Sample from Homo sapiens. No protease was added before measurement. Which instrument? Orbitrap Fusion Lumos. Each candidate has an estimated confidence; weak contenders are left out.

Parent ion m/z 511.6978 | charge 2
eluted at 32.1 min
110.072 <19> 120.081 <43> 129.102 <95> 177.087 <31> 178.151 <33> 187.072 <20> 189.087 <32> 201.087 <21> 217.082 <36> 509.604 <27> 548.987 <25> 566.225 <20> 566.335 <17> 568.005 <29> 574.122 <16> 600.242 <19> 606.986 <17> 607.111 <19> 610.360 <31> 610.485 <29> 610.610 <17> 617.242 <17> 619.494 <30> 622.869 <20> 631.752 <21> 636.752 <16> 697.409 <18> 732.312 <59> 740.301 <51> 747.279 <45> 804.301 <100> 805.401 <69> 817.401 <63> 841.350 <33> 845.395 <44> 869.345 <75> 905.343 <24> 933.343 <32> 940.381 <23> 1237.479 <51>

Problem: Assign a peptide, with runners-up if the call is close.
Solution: AEHDFM[+15.9949]GEA
P(correct): 0.98

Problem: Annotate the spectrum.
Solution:
- imm(H), 110.072
- imm(F), 120.081
- b2, 201.087
- b5, 600.242
- b7-CH4SO, 740.301
- b6, 747.279
- b7, 804.301
- b8-CH4SO, 869.345
- a8, 905.343
- b8, 933.343

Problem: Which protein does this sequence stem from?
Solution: Calmodulin-regulated spectrin-associated protein 1 (CAMSAP1, Q5T5Y3), residues 748 to 756.

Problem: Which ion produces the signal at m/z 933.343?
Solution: For m/z 933.343, the assignment is b8: the first 8 residues (AEHDFMGE), charge 1+.

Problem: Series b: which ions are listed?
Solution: b2, b5, b6, b7 and b8.